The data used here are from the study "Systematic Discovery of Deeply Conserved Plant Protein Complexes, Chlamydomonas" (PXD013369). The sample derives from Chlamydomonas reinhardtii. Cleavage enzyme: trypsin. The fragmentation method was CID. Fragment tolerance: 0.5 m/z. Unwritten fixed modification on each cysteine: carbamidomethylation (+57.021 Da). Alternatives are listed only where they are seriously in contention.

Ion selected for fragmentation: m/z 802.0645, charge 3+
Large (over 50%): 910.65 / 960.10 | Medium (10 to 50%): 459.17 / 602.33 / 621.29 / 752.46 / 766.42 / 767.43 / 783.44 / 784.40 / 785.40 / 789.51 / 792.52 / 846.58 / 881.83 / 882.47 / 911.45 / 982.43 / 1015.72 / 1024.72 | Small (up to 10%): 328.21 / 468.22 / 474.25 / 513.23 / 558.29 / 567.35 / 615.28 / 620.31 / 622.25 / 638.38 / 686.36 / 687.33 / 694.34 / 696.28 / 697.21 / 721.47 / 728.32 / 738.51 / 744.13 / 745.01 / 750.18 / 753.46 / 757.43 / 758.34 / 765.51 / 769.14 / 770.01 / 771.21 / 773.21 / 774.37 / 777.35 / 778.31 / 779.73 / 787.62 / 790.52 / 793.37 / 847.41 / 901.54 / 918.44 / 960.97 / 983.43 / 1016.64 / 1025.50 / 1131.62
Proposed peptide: VGSIEVGASEAQHQLMAGQAQHR (secure, 99%)
Formula: C99H162N34O34S; Theoretical neutral mass: 2403.1713 Da; Explained intensity: 39%; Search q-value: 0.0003; Organism: Chlamydomonas reinhardtii
Marked peaks: 910.65: y17^2; 960.10: y18^2; 1024.72: y19^2; 621.29: y5-H2O; 881.83: y16^2; 1015.72: y19-H2O^2; 769.14: y22^3; 750.18: y21^3 or y7-NH3; 745.01: b15-H2O^2; 738.51: y13^2; 622.25: y5-H2O+i; 567.35: b6-H2O; 696.28: y6; 468.22: b5-H2O